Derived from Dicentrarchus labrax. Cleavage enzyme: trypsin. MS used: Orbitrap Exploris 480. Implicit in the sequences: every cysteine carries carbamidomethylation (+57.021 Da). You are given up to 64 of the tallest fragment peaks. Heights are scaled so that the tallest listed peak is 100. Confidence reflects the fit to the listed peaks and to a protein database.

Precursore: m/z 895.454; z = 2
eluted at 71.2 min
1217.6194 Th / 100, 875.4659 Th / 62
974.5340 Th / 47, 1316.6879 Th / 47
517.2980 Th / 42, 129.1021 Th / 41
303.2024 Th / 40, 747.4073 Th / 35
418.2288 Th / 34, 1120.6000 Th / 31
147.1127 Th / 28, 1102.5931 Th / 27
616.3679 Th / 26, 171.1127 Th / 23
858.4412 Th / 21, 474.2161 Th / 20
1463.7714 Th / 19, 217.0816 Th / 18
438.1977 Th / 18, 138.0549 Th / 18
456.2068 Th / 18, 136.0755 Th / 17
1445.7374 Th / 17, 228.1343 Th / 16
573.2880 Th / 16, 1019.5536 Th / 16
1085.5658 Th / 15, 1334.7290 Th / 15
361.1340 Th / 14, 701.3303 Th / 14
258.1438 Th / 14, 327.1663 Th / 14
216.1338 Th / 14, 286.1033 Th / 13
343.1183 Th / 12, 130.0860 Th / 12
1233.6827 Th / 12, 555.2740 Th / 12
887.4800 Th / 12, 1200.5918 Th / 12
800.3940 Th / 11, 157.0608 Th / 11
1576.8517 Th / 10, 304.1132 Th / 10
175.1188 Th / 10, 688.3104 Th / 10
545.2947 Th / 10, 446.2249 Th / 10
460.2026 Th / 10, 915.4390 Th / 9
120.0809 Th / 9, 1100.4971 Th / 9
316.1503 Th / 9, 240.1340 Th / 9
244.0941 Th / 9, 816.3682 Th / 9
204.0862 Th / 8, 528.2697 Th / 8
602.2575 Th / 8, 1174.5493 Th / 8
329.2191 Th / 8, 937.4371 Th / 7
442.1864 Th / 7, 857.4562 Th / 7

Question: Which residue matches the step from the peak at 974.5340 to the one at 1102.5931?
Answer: Delta = 128.0591; match: glutamine (Q) (residue mass 128.0586).

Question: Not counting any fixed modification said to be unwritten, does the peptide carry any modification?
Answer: No.

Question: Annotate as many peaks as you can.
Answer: 147.1127: y1; 303.2024: y3; 418.2288: y4; 517.2980: y5; 616.3679: y6; 747.4073: y7; 875.4659: y8; 974.5340: y9; 1102.5931: y10; 1217.6194: y11; 1316.6879: y12; 1445.7374: y13; 171.1127: b2; 258.1438: b3; 474.2161: b5; 573.2880: b6; 688.3104: b7; 816.3682: b8; 915.4390: b9; 1174.5493: b11; 129.1021: y1-18; 130.0860: y1-17; 857.4562: y8-18; 858.4412: y8-17; 1085.5658: y10-17; 1200.5918: y11-17; 240.1340: b3-18; 327.1663: b4-18; 456.2068: b5-18; 555.2740: b6-18; 446.2249: a5; 545.2947: a6; 217.0816: internal SE; 228.1343: internal QV; 244.0941: internal DQ; 286.1033: internal SSE-18; 304.1132: internal SSE; 316.1503: internal SEV; 361.1340: internal GSSE

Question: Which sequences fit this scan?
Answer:
1) LGSSEVDQVQMVVDGVK - 99%

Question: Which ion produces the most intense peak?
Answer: mz=1217.6194; ion=y11; description=the last 11 residues (DQVQMVVDGVK), charge 1+

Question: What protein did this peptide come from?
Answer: creatine kinase (ckmb, A0A8C4FDU7), residues 346 to 362.

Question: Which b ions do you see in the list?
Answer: b2, b3, b5, b6, b7, b8, b9 and b11.